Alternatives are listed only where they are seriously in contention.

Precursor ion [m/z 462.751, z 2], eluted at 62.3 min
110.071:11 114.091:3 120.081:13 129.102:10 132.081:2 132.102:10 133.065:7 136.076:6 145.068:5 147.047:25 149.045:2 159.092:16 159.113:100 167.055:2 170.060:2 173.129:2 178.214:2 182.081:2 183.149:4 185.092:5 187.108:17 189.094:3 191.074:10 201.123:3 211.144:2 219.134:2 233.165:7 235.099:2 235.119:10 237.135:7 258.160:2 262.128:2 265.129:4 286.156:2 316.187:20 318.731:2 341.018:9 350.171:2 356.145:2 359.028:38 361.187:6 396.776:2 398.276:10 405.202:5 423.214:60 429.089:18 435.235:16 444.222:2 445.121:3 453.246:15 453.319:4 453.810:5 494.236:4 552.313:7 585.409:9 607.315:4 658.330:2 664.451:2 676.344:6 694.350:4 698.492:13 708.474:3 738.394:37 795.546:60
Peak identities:
132.102 → y1 +L
219.134 → y2 +S
316.187 → y3 +P
453.246 → y4 +H
552.313 → y5 +V
738.394 → y6 +W
187.108 → b2 +SV
114.091 → y1-H2O
201.123 → y2-H2O
435.235 → y4-H2O
159.113 → a2
423.214 → internal WVH
110.071 → immonium H
159.092 → immonium W
Proposed peptide: SVWVHPSL (prob. 99%)
Chemical formula: C44H65N11O11; Matched intensity: 47%; Protein match: Stabilin-1 (STAB1, Q9NY15); Location: 1928-1935; Organism: Homo sapiens; Neutral mass: 923.487 Da; Residues the ladder does not order: S1-V2

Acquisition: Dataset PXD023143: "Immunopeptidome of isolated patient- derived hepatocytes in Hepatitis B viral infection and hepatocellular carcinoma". Species: Homo sapiens. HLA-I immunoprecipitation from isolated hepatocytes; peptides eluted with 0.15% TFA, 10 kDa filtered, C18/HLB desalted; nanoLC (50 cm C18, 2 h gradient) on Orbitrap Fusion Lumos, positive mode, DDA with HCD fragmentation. Experimental condition: extract: HLA-I bound peptides (immunoprecipitation). Note that the peptides were measured with no protease digestion. Instrument: Orbitrap Fusion Lumos, HCD.